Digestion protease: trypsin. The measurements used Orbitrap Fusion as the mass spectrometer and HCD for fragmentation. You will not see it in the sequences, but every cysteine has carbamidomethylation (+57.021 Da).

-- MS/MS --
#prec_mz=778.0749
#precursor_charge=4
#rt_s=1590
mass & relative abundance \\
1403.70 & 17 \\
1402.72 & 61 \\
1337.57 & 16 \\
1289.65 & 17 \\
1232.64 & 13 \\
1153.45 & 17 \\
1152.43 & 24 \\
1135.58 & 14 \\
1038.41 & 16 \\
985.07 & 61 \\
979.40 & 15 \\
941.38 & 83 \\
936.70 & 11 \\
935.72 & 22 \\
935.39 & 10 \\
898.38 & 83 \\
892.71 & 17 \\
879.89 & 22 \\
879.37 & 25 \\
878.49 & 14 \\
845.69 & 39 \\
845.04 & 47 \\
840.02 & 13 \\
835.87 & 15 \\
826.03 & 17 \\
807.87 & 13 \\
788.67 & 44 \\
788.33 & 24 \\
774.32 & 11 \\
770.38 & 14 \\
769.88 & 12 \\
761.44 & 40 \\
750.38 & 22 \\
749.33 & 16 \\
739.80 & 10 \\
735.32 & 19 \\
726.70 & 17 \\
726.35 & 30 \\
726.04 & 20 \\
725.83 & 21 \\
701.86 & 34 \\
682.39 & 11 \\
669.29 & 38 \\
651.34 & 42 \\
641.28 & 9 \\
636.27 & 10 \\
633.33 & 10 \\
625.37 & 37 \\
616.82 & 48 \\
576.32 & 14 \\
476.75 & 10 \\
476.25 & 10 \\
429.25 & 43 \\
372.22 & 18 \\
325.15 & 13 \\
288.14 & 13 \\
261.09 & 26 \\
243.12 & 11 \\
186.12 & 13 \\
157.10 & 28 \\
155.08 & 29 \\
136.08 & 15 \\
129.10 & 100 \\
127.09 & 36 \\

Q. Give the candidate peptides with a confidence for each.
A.
* GVMECGICRCESGYIGKNCECQTQGR: 99%

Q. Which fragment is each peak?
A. 129.10 -> a2+, 136.08 -> Imm-Y, 157.10 -> b2+, 186.12 -> internal GK, 261.09 -> internal ME, 288.14 -> b3+, 669.29 -> y11++, 725.83 -> y12++, 749.33 -> y6+, 788.33 -> y19+++, 788.67 -> y19+++ 13C, 826.03 -> y20+++, 835.87 -> y14++, 845.04 -> y21+++, 898.38 -> y22+++, 935.39 -> y16-NH3++, 941.38 -> y23+++, 985.07 -> y24+++, 1038.41 -> y8+, 1337.57 -> y11+

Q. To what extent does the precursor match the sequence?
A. The calculated m/z equals 778.0763; accordingly, the error equals -1.8 ppm.

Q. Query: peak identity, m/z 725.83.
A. It is y12++ at m/z 725.83: the last 12 residues (IGKNCECQTQGR), charge 2+.

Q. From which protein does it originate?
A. Integrin beta (Itgb2, A0A9K3Y824), residues 463 to 488.

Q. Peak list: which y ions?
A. y6, y8, y11, y12, y14, y19, y20, y21, y22, y23 and y24.